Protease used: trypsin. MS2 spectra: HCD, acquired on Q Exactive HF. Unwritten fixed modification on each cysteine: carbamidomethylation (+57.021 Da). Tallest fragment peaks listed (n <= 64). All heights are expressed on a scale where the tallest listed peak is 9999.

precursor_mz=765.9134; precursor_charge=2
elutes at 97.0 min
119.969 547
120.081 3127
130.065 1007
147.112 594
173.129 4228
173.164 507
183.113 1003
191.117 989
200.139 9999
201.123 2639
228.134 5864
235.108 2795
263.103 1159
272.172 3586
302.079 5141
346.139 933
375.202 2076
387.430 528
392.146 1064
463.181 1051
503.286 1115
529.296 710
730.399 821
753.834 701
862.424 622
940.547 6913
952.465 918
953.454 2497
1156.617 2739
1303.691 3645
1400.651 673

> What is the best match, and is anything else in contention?
NIFSEPLNINEIK
Assignment confidence: 99%
Other candidates: none

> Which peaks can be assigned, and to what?
| m/z | ion |
|---|---|
| 147.11 | y1 |
| 503.29 | y4 |
| 730.40 | y6 |
| 940.55 | y8 |
| 1156.62 | y10 |
| 1303.69 | y11 |
| 228.13 | b2 |
| 375.20 | b3 |
| 200.14 | a2 |
| 235.11 | int FS |
| 120.08 | immonium F |

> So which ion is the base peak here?
For m/z 200.139, the assignment is a2: the first 2 residues (NI), charge 1+, minus CO.